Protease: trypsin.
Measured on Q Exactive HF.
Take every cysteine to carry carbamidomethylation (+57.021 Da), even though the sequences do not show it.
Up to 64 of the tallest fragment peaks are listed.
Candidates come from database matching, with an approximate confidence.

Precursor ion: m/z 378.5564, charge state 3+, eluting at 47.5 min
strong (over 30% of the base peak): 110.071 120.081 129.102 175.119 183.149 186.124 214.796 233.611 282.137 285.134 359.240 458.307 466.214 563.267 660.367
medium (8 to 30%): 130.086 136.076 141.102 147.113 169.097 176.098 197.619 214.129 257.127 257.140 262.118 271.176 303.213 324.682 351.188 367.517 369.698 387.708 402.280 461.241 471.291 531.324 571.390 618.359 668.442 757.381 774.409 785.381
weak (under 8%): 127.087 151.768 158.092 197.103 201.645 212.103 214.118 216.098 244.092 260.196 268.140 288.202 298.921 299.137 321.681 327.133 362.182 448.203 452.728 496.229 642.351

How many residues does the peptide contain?
The peptide is 10 residues long.

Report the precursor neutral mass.
1132.647 Da. Working: subtract the proton mass 1.00728 from the m/z, then multiply by 3.

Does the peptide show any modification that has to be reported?
No modifications to list.

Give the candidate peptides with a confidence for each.
GRHDPIVAIR [0.99]

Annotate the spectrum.
175.119 [y1], 288.202 [y2], 359.240 [y3], 458.307 [y4], 571.390 [y5], 668.442 [y6], 214.129 [b2], 351.188 [b3], 176.098 [b3^2], 466.214 [b4], 233.611 [b4^2], 563.267 [b5], 282.137 [b5^2], 158.092 [y1-NH3], 271.176 [y2-NH3], 197.103 [b2-NH3], 448.203 [b4-H2O], 110.071 [imm(H)]

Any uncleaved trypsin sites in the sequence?
Count: 1. Location: after R2.

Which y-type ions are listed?
y1, y2, y3, y4, y5 and y6.

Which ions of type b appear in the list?
b2, b3, b4 and b5.